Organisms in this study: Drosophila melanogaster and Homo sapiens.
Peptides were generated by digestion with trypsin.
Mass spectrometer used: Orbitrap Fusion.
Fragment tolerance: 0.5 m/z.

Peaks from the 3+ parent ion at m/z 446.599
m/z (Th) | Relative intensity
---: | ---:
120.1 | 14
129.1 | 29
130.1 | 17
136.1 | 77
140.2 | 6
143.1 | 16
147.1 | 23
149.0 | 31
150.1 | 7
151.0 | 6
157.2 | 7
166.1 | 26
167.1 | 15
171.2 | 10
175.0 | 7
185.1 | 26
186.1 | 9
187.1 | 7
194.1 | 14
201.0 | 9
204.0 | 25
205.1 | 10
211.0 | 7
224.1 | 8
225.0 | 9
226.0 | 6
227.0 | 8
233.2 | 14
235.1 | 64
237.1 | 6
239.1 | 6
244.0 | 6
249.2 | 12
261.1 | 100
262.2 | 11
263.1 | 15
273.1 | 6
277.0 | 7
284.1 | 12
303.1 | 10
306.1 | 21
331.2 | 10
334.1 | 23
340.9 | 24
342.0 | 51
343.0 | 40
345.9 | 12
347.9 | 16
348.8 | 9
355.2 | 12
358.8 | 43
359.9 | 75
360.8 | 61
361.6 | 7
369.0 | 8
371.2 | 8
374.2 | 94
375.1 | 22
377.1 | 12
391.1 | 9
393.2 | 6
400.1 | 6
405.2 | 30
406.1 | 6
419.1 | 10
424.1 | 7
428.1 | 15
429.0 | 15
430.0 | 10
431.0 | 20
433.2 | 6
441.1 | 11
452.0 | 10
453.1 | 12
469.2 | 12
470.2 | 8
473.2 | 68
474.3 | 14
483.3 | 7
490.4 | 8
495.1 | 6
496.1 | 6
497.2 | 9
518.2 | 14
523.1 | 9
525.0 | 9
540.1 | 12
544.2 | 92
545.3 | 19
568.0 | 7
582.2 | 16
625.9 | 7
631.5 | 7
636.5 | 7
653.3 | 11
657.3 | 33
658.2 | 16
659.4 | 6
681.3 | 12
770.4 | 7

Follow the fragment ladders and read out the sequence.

The precursor appears at m/z 446.599 with charge 3+; its neutral mass is 1336.775 Da.

y-ion series, C-terminus onward, starting at 19.018 (water plus a proton):
y1 147.1: +128.1 = K/Q
y2 204.0: +56.9 = G
y3 261.1: +57.1 = G
y4 374.2: +113.1 = L/I
y5 473.2: +99.0 = V
y6 544.2: +71.0 = A
y7 657.3: +113.1 = L/I
y8 770.4: +113.1 = L/I
Mass difference, last y ion to MH+: 567.4 = a gap, not read here

Stepping through the b ions from the N-terminus, beginning from a proton (1.007):
b2 263.1: +262.1 = a gap, perhaps D + F, or D + M(+15.99), or M + M, or V + Y
b3 334.1: +71.0 = A
b4 405.2: +71.1 = A
b6 681.3: +276.1 = a gap, perhaps E + F, or E + M(+15.99), or L/I + Y

From b 405.2, y 770.4 and the neutral mass: 163.2 = Y

Combined: <gap 262.1>AAYLLAVLGG(K/Q). These steps give only the mass of each gap. Each L may be isoleucine.

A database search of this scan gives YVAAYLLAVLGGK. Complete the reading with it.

262.1 = YV (calculated 262.132)
The whole peptide comes to 1336.775 Da, against 1336.775 measured.

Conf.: 0.99
Ions assigned:
261.1  y3
374.2  y4
544.2  y6
136.1  immonium Y
473.2  y5
235.1  a2
657.3  y7
405.2  b4
204.0  y2
334.1  b3
147.1  y1
375.1  y4+i
306.1  a3
545.3  y6+i
658.2  y7+i
263.1  b2
474.3  y5+i
681.3  b6
770.4  y8
433.2  b8^2
406.1  b4+i